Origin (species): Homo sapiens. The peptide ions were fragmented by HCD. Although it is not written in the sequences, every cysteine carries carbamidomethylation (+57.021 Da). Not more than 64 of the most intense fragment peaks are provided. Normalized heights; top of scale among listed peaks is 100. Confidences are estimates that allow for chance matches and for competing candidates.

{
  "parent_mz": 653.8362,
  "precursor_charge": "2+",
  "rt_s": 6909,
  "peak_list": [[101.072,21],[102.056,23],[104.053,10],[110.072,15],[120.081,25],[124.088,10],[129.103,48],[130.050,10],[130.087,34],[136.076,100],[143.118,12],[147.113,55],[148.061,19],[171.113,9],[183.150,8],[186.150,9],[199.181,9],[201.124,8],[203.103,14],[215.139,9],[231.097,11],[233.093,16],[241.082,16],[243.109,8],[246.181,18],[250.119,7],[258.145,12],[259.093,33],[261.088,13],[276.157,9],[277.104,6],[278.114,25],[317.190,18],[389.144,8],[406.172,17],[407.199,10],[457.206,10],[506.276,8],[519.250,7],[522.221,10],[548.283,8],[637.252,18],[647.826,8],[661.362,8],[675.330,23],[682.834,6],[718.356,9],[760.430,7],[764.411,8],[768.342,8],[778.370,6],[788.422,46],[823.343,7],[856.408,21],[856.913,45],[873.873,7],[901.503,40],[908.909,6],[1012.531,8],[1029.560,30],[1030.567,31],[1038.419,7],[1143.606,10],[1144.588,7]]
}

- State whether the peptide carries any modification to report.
  No, nothing to report.

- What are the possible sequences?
  YNQLLRIEEE
Match confidence: 99%
Alternatives: nothing close

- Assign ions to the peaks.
  imm Y (136.076), y6+ (788.422), y7+ (901.503), y2-H2O+ (259.093), b8+ (1030.567), y8+ (1029.560), b2+ (278.114), imm E (102.056), y5+ (675.330), imm Q (101.072), y1+ (148.061), b3+ (406.172), b2-NH3+ (261.088), y9+ (1143.606), y1-H2O+ (130.050), y8-NH3+ (1012.531), b3-NH3+ (389.144), y8-H2O++ (506.276), internal NQ (243.109), a2+ (250.119), b4+ (519.250), y2+ (277.104)

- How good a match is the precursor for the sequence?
  Compared with the calculated m/z (653.8355), the error amounts to +1.0 ppm.

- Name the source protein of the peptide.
  Alpha-enolase (ENO1, P06733), residues 407 to 416.

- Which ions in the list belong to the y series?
  y1, y2, y5, y6, y7, y8 and y9.